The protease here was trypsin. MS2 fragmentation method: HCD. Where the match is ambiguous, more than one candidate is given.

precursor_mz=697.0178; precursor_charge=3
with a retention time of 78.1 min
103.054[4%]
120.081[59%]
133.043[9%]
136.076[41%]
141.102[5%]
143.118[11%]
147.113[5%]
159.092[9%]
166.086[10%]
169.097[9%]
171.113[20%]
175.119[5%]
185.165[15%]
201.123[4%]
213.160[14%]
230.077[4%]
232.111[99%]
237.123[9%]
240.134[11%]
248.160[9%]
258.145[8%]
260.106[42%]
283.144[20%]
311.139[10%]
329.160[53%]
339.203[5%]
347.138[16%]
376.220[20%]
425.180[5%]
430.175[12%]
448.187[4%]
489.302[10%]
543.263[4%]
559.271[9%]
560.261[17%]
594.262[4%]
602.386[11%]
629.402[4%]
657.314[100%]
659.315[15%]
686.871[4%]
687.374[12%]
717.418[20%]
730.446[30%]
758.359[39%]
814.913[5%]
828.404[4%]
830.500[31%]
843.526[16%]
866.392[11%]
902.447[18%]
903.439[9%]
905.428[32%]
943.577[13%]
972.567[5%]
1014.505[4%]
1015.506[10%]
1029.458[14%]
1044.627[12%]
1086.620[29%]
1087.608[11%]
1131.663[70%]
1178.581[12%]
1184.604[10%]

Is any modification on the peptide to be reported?
Yes, modified as follows: carbamidomethylation on C17.

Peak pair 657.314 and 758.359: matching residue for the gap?
The step is 101.045; threonine (T) has residue mass 101.048 and matches it.

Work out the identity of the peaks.
y(1) (175.12) | y(4) (560.26) | y(5) (657.31) | y(5)²⁺ (329.16) | y(6) (758.36) | y(7) (905.43) | b(2) (171.11) | b(3) (258.15) | b(6) (559.27) | y(10)-H2O²⁺ (594.26) | b(3)-H2O (240.13) | b(4)-H2O (339.20) | a(2) (143.12) | internal VL-CO (185.17) | internal VL (213.16) | internal DN (230.08) | F immonium (120.08) | C(cam) immonium (133.04)

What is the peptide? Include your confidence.
- VASVSDVLLDNAFTPPC(cam)QR [99%]